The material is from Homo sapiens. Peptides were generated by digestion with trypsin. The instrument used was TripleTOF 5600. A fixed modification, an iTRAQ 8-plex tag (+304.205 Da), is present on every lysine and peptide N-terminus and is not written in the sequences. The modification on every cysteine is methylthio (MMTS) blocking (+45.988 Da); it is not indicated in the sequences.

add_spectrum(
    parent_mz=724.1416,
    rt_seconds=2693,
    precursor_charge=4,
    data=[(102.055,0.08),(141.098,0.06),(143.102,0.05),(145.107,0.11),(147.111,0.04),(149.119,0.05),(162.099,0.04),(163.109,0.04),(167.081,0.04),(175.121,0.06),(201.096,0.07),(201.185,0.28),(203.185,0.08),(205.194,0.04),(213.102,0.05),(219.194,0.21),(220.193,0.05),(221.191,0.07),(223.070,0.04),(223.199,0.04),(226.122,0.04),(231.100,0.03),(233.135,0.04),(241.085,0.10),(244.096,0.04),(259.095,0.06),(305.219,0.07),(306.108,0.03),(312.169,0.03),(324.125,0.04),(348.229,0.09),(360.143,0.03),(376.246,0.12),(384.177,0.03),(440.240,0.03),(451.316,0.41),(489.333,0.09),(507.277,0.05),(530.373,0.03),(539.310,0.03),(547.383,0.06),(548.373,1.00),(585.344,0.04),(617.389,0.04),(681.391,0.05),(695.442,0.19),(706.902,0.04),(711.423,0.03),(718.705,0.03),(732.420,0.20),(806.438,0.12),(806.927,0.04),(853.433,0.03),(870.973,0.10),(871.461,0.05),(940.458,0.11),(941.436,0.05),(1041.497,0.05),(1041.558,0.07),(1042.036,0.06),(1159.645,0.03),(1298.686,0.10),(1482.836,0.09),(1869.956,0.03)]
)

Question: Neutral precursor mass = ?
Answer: 2892.537 Da, found by subtracting 1.00728 from the m/z and multiplying the difference by 4.

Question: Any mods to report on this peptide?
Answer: No reportable modification.

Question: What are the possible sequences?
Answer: SDKTEEIAEEEETVFPK [99%]

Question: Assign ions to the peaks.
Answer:
* 102.055 = imm(E)
* 231.100 = int TE
* 241.085 = int EE-18
* 259.095 = int EE
* 348.229 = y3^2
* 360.143 = int TEE
* 451.316 = y1
* 507.277 = b2
* 548.373 = y2
* 585.344 = b5^2
* 695.442 = y3
* 806.438 = b9^2
* 870.973 = b10^2
* 1298.686 = b6
* 1482.836 = b8
* 1869.956 = b11

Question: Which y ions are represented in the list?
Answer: y1, y2 and y3.

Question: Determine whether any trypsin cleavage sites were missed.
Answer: Count: 1. Location: after K3.

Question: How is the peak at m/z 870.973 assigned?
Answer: That's b10^2 at m/z 870.973, in other words the first 10 residues (SDKTEEIAEE), charge 2+.

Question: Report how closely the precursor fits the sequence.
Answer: By calculation the m/z is 724.1416, which means an error of 0.0 ppm.